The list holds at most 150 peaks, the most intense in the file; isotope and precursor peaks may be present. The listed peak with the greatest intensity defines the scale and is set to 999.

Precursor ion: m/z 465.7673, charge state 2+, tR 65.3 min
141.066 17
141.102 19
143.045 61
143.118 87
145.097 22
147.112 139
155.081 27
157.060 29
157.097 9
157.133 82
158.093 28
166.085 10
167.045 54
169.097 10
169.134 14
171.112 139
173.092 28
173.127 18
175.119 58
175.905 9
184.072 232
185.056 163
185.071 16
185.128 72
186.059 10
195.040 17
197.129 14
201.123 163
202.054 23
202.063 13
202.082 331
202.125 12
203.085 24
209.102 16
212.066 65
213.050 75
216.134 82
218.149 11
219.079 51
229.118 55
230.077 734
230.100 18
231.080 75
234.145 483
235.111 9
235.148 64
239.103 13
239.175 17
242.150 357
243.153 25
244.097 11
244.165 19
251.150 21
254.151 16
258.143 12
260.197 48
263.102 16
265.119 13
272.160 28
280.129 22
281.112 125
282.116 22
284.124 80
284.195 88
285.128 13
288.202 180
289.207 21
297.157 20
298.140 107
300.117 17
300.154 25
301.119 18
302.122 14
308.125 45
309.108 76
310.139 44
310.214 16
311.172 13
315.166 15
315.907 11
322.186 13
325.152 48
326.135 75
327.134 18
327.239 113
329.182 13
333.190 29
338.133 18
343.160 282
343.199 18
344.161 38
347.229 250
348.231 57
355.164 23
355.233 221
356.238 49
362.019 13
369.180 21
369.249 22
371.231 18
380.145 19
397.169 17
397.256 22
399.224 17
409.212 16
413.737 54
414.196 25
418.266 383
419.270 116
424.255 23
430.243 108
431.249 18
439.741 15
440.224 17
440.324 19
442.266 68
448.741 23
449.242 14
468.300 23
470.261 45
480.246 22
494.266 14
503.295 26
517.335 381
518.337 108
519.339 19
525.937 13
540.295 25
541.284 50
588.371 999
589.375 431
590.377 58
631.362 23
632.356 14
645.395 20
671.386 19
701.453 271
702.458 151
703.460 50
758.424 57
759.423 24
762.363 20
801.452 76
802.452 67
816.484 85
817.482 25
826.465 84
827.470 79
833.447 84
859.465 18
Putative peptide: NDIAVAISK - 0.99
Chemical formula: C40H71N11O14
Share of listed intensity explained: 68%
Bonds covered: 8 of 8
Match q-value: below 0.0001
Source protein: FAD-binding oxidoreductase (B9G79_04805, A0A1Z3N646)
Organism: Bdellovibrio bacteriovorus
Order not shown by the fragments: none
Fragment ions: 588.371 is y6, 230.077 is b2, 234.145 is y2, 589.375 is y6+i, 418.266 is y4, 517.335 is y5, 242.150 is internal AVA, 202.082 is a2, 343.160 is b3, 701.453 is y7, 347.229 is y3, 355.233 is internal IAVA, 201.123 is y4-17^2, 702.458 is y7+i, 147.112 is y1, 171.112 is internal AV, 419.270 is y4+i, 518.337 is y5+i, 284.195 is internal IAV, 143.118 is internal AV-28, 816.484 is y8, 157.133 is internal IA-28, 216.134 is y2-18, 231.080 is b2+i, 213.050 is b2-17, 326.135 is b3-17, 185.128 is internal IA, 212.066 is b2-18, 235.148 is y2+i, 590.377 is y6+2i, 348.231 is y3+i, 229.118 is internal DI, 703.460 is y7+2i, 356.238 is internal IAVA+i, 325.152 is b3-18, 344.161 is b3+i, 272.160 is internal AIS, 300.154 is internal DIA, 243.153 is internal AVA+i, 414.196 is b4, 817.482 is y8+i, 203.085 is a2+i, 519.339 is y5+2i, 371.231 is internal VAIS, 397.169 is b4-17, 399.224 is internal DIAV, 254.151 is internal AIS-18, 315.166 is a3

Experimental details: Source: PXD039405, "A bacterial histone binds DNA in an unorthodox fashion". Sample conditions: organism: Bdellovibrio bacteriovorus; material: cells; extract: whole cell extract; method: Q Exactive, HCD, 120 min gradient. For digestion, trypsin was used. Peptide fragmentation: HCD.